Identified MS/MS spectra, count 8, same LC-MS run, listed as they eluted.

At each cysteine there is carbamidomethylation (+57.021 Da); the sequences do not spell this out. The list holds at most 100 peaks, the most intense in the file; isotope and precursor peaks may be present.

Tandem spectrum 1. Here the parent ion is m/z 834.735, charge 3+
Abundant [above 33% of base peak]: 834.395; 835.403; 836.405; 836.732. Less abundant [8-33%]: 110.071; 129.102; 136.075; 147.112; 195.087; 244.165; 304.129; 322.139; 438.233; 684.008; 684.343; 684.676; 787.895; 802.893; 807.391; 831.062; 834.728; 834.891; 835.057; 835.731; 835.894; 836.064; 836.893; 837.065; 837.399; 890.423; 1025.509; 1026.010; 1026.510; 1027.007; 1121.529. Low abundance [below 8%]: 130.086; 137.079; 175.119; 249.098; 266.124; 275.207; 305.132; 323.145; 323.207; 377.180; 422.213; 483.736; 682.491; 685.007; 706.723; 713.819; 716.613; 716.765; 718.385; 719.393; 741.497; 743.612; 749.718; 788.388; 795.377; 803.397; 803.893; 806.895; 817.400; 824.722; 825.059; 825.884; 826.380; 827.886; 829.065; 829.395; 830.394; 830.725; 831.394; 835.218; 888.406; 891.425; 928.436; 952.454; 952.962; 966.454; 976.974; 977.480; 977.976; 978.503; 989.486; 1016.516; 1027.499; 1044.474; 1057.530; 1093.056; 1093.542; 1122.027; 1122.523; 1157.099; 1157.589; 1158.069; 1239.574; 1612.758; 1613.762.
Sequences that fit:
  ASYMPPKDPGYSTEMKEESVKK	probable
Intensity explained: 32%
Identified fragments: 129.102 y1-H2O+, 130.086 y1-NH3+, 136.075 imm Y, 137.079 imm Y 13C, 147.112 y1+, 275.207 y2+, 304.129 b3-H2O+, 305.132 b3-H2O+ 13C, 322.139 b3+, 323.145 b3+ 13C, 323.207 internal-PPK, 438.233 internal-PPKD, 719.393 y6+, 806.895 y14++, 807.391 y14++ 13C, 829.065 parent-NH3+++, 829.395 parent-NH3+++ 13C, 834.728 parent+++, 835.057 parent+++ 13C, 976.974 y17++, 977.480 y17++ 13C, 977.976 y17++ 13C2, 1025.509 y18++, 1026.010 y18++ 13C, 1026.510 y18++ 13C2, 1027.007 y18++ 13C3, 1044.474 b10+

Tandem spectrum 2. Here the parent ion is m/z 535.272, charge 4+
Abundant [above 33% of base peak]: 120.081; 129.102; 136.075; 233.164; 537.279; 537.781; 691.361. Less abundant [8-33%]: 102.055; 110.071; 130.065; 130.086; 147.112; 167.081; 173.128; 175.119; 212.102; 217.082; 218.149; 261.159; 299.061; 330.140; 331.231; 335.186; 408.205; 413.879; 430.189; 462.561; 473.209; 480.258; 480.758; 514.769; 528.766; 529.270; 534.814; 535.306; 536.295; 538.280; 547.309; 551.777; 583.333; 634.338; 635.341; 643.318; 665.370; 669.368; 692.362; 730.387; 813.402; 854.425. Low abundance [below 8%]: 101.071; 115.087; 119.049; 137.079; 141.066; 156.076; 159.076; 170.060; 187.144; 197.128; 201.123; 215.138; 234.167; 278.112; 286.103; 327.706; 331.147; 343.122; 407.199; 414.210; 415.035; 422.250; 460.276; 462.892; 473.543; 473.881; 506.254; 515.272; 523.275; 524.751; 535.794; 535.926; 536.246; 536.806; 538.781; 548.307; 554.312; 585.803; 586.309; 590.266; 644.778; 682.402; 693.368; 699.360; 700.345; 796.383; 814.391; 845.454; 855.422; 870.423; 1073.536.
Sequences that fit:
  FIKGHVYNNPNYGSSELAK	confident
Intensity explained: 66%
Identified fragments: 102.055 imm E, 110.071 imm H, 120.081 imm F, 129.102 y1-H2O+, 130.086 y1-NH3+, 136.075 imm Y, 137.079 imm Y 13C, 147.112 y1+, 201.123 y2-NH3+, 212.102 internal-NP, 217.082 internal-SE, 218.149 y2+, 233.164 a2+, 234.167 a2+ 13C, 261.159 b2+, 278.112 internal-YN, 331.231 y3+, 422.250 internal-KGHV, 460.276 y4+, 480.258 b8++, 480.758 b8++ 13C, 524.751 y10-NH3++, 528.766 b9-NH3++, 529.270 b9-NH3++ 13C, 537.279 b9++, 537.781 b9++ 13C, 538.280 b9++ 13C2, 538.781 b9++ 13C3, 547.309 y5+, 548.307 y5+ 13C, 583.333 b5+, 585.803 b10++, 586.309 b10++ 13C, 634.338 y6+, 635.341 y6+ 13C, 665.370 b6-NH3+, 682.402 b6+, 691.361 y7+, 692.362 y7+ 13C, 693.368 y7+ 13C2, 796.383 b14++, 845.454 b7+, 854.425 y8+, 855.422 y8+ 13C

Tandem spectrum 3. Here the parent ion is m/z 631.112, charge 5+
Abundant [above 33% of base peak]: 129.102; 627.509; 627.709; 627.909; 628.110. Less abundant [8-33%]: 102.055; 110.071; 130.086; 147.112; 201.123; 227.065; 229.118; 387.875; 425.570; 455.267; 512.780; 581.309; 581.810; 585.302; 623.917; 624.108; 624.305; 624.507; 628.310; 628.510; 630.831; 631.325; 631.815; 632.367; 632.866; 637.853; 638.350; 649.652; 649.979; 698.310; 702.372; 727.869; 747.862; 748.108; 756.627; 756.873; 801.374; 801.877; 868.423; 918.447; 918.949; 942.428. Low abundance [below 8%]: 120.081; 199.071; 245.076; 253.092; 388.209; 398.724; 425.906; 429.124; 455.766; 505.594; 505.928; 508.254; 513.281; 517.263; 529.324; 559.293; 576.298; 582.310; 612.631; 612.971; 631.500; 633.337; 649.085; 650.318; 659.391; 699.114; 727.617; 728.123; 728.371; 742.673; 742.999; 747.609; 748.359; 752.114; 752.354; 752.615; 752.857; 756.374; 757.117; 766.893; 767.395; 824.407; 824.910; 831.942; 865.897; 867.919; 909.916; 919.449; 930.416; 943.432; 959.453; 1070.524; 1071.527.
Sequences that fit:
  EDDSIRPFKVETSDEEIHDLHQRIDK	confident
Intensity explained: 68%
Identified fragments: 102.055 a1+, 110.071 imm H, 120.081 imm F, 129.102 y1-H2O+, 130.086 y1-NH3+, 147.112 y1+, 201.123 internal-SI, 227.065 b2-H2O+, 229.118 internal-VE, 245.076 b2+, 253.092 internal-HD, 387.875 y9+++, 388.209 y9+++ 13C, 398.724 y6++, 425.570 y10+++, 425.906 y10+++ 13C, 429.124 b4-H2O+, 455.267 y7++, 455.766 y7++ 13C, 512.780 y8++, 513.281 internal-QRID, 529.324 internal-RPFK, 559.293 y23^5, 581.309 y9++, 581.810 y9++ 13C, 582.310 y9++ 13C2, 585.302 b10-H2O++, 612.631 y15+++, 612.971 y15+++ 13C, 627.509 parent-H2O^5, 627.709 parent-NH3^5, 627.909 parent-NH3^5 13C, 628.110 parent-NH3^5 13C2, 628.310 parent-NH3^5 13C3, 637.853 y10++, 638.350 y10++ 13C, 698.310 b6-H2O+, 702.372 y11++, 766.893 y12++, 767.395 y12++ 13C, 801.374 b14-H2O++, 801.877 b14-H2O++ 13C, 824.407 y13++, 824.910 y13++ 13C, 865.897 b15-H2O++, 867.919 y14++, 868.423 y14++ 13C, 918.447 y15++, 918.949 y15++ 13C, 919.449 y15++ 13C2, 930.416 b16-H2O++, 942.428 b8-H2O+, 943.432 b8-H2O+ 13C, 1070.524 b9-H2O+, 1071.527 b9-H2O+ 13C

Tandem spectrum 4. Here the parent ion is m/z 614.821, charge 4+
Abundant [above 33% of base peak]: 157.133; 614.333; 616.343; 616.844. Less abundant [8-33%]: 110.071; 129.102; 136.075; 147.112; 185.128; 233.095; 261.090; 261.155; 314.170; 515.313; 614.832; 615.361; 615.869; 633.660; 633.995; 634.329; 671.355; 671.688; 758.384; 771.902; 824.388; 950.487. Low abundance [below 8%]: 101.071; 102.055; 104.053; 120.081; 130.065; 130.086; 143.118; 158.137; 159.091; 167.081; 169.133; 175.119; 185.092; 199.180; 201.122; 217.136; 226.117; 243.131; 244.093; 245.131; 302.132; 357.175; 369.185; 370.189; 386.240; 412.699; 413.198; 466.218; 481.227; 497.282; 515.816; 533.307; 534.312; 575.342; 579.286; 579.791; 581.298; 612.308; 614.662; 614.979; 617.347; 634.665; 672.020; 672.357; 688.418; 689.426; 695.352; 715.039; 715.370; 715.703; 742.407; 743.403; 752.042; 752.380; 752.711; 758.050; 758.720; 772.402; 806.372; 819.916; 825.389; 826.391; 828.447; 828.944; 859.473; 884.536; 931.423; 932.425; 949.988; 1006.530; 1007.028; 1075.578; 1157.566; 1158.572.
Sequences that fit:
  AIEMLGGELGSKIPVHPN[Deamidated]DHVNK	confident
Intensity explained: 52%
Identified fragments: 102.055 imm E, 104.053 imm M, 110.071 imm H, 129.102 y1-H2O+, 130.086 y1-NH3+, 147.112 y1+, 157.133 a2+, 158.137 a2+ 13C, 185.128 b2+, 217.136 internal-ML-CO, 233.095 internal-EM-CO, 243.131 internal-IE, 244.093 internal-GGE, 245.131 internal-ML, 261.090 internal-EM, 261.155 y2+, 314.170 b3+, 357.175 internal-LGGE, 386.240 internal-LGSK, 412.699 y7++, 413.198 y7++ 13C, 481.227 y8++, 497.282 y4+, 579.286 y10++, 579.791 y10++ 13C, 612.308 y5+, 633.660 y18+++, 633.995 y18+++ 13C, 634.329 y18+++ 13C2, 634.665 y18+++ 13C3, 671.355 y19+++, 671.688 y19+++ 13C, 672.020 y19+++ 13C2, 672.357 y19+++ 13C3, 715.039 y20+++, 715.370 y20+++ 13C, 715.703 y20+++ 13C2, 758.050 y21+++, 758.384 y21+++ 13C, 758.720 y21+++ 13C2, 771.902 y14++, 772.402 y14++ 13C, 806.372 y7-H2O+, 824.388 y7+, 825.389 y7+ 13C, 826.391 y7+ 13C2, 828.447 y15++, 828.944 y15++ 13C, 949.988 y18++, 950.487 y18++ 13C, 1006.530 y19++, 1007.028 y19++ 13C, 1157.566 y10+, 1158.572 y10+ 13C

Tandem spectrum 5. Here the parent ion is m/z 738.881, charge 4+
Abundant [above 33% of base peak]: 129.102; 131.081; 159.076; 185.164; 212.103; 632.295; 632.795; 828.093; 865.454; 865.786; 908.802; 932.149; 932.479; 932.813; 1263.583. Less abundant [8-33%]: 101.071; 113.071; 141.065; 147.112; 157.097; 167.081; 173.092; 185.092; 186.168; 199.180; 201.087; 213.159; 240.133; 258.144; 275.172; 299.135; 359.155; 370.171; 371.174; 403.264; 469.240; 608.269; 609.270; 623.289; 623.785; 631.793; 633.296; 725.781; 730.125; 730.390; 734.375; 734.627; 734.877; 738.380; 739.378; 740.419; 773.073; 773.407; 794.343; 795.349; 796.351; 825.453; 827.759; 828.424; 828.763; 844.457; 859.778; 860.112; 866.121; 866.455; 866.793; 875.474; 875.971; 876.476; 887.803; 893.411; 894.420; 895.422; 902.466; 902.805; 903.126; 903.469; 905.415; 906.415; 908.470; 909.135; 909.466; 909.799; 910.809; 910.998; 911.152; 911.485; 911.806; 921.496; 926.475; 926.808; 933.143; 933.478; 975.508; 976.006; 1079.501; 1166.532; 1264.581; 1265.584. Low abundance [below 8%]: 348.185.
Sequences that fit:
  GTAELM[Oxidation]QQKEATTEQQLKELFEKQK	confident
Intensity explained: 48%
Identified fragments: 101.071 imm Q, 129.102 y1-H2O+, 131.081 a2+, 141.065 b2-H2O+, 147.112 y1+, 159.076 b2+, 212.103 b3-H2O+, 258.144 y2-NH3+, 275.172 y2+, 359.155 b4+, 403.264 y3+, 734.375 parent-H2O++++, 734.627 parent-NH3++++, 734.877 parent-NH3++++ 13C, 827.759 y20+++, 828.093 y20+++ 13C, 828.424 y20+++ 13C2, 828.763 y20+++ 13C3, 865.454 y21+++, 865.786 y21+++ 13C, 866.121 y21+++ 13C2, 866.455 y21+++ 13C3, 875.474 y14++, 875.971 y14++ 13C, 876.476 y14++ 13C2, 902.466 y15-NH3++, 908.470 y22+++, 908.802 y22+++ 13C, 909.135 y22+++ 13C2, 909.466 y22+++ 13C3, 910.998 y15++, 921.496 y7+, 932.149 y23+++, 932.479 y23+++ 13C, 932.813 y23+++ 13C2, 933.143 y23+++ 13C3, 975.508 y16++, 976.006 y16++ 13C

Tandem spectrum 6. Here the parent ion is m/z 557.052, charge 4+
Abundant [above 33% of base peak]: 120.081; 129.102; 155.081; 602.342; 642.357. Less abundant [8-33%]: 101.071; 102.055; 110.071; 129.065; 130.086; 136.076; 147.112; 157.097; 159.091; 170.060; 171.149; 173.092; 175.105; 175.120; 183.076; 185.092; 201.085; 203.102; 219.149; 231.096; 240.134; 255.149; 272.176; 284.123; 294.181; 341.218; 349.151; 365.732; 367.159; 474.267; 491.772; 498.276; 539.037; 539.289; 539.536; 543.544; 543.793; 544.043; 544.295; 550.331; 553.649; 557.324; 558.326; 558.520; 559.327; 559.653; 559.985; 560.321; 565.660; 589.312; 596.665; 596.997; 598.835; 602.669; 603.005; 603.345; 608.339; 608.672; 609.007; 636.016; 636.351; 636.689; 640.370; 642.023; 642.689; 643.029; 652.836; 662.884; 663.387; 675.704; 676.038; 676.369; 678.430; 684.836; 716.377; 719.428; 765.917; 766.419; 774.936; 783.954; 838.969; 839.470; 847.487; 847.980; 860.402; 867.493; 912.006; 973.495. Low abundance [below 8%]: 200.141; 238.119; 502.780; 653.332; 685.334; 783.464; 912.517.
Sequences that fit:
  EATTEQQLKELFEKQKFK	confident
Intensity explained: 41%
Identified fragments: 101.071 imm Q, 102.055 a1+, 120.081 imm F, 129.102 y1-H2O+, 130.086 y1-NH3+, 147.112 y1+, 173.092 a2+, 183.076 b2-H2O+, 201.085 b2+, 284.123 b3-H2O+, 294.181 y2+, 550.331 y4+, 598.835 y9++, 608.339 y14+++, 608.672 y14+++ 13C, 609.007 y14+++ 13C2, 642.023 y15+++, 642.357 y15+++ 13C, 642.689 y15+++ 13C2, 643.029 y15+++ 13C3, 662.884 y10++, 663.387 y10++ 13C, 675.704 y16+++, 676.038 y16+++ 13C, 676.369 y16+++ 13C2, 678.430 y5+, 719.428 y11++, 774.936 y12-NH3++, 783.464 y12++, 838.969 y13-NH3++, 839.470 y13-NH3++ 13C, 847.487 y13++, 912.006 y14++

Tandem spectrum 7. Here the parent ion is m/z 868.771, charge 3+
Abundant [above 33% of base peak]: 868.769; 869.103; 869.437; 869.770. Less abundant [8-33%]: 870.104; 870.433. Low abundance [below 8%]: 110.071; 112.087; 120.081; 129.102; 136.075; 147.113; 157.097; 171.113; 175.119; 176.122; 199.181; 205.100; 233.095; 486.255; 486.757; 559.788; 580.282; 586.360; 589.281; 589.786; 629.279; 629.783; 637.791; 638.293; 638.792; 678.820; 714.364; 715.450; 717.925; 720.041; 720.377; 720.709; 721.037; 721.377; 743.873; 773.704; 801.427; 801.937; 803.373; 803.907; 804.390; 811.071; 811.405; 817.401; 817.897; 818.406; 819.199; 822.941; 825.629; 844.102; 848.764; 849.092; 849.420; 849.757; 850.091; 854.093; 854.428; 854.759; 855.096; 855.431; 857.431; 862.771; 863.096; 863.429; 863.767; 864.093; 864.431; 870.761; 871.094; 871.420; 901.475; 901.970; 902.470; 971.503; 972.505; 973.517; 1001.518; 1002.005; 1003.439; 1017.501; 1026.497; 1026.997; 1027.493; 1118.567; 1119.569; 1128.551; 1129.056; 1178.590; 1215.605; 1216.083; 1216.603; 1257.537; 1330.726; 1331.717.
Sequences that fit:
  TMVDRAEAERDVLFPGYTHLQR	confident
Intensity explained: 81%
Identified fragments: 110.071 imm H, 112.087 imm R-NH3, 120.081 imm F, 136.075 imm Y, 175.119 y1+, 176.122 y1+ 13C, 205.100 a2+, 233.095 b2+, 486.255 y8++, 486.757 y8++ 13C, 559.788 y9++, 580.282 b10++, 629.279 b11-NH3++, 629.783 b11-NH3++ 13C, 637.791 b11++, 638.293 b11++ 13C, 638.792 b11++ 13C2, 678.820 b12-NH3++, 714.364 y12-H2O++, 743.873 b13++, 801.427 y13++, 803.373 b7+, 817.401 b14++, 817.897 b14++ 13C, 857.431 y7-NH3+, 862.771 parent-H2O+++, 863.096 parent-NH3+++, 863.429 parent-NH3+++ 13C, 863.767 parent-NH3+++ 13C2, 868.769 parent+++, 869.103 parent+++ 13C, 869.437 parent+++ 13C2, 869.770 parent+++ 13C3, 901.475 y15++, 901.970 y15++ 13C, 902.470 y15++ 13C2, 971.503 y8+, 972.505 y8+ 13C, 1001.518 y17++, 1003.439 b9+, 1017.501 b18-H2O++, 1026.497 b18++, 1026.997 b18++ 13C, 1027.493 b18++ 13C2, 1118.567 y9+, 1119.569 y9+ 13C, 1128.551 y19-NH3++, 1129.056 y19-NH3++ 13C, 1215.605 b21++, 1257.537 b11-NH3+, 1330.726 y11+

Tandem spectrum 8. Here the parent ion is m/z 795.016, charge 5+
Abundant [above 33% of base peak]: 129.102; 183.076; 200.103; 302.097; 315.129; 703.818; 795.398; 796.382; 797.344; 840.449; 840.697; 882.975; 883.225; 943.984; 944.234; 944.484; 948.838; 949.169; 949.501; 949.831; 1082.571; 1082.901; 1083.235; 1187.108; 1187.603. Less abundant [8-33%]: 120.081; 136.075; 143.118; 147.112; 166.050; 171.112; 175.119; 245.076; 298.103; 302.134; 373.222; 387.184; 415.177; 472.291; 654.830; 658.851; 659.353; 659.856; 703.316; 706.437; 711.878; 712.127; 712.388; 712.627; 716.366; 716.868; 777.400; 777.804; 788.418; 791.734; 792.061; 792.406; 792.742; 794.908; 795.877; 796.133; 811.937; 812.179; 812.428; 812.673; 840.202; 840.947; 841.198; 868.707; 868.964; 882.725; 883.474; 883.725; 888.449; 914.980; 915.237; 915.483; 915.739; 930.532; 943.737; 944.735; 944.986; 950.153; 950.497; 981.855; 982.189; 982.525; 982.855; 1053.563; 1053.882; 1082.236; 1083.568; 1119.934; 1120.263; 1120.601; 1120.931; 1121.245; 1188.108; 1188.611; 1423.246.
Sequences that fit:
  AQDEGLLSDVVPFKVPGKDTVTKDN[Deamidated]GIRPSSLEQMAK	confident
Intensity explained: 48%
Identified fragments: 120.081 imm F, 129.102 y1-H2O+, 147.112 y1+, 183.076 b2-NH3+, 200.103 b2+, 298.103 b3-NH3+, 302.097 internal-DEG, 302.134 internal-SDV, 315.129 b3+, 373.222 internal-PFK, 472.291 internal-VPFK, 658.851 y12++, 659.353 y12++ 13C, 659.856 y12++ 13C2, 716.366 y13++, 716.868 y13++ 13C, 791.734 y22+++, 792.061 y22+++ 13C, 888.449 y16++, 948.838 y26+++, 949.169 y26+++ 13C, 949.501 y26+++ 13C2, 949.831 y26+++ 13C3, 981.855 y27+++, 982.189 y27+++ 13C, 982.525 y27+++ 13C2, 982.855 y27+++ 13C3, 1082.236 y30+++, 1082.571 y30+++ 13C, 1082.901 y30+++ 13C2, 1083.235 y30+++ 13C3, 1119.934 y31+++, 1120.263 y31+++ 13C, 1120.601 y31+++ 13C2, 1120.931 y31+++ 13C3, 1187.108 y22++, 1187.603 y22++ 13C, 1188.108 y22++ 13C2, 1188.611 y22++ 13C3

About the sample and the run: Sample: Homo sapiens. Enzymatic digestion was performed using trypsin. Fragmentation method: HCD.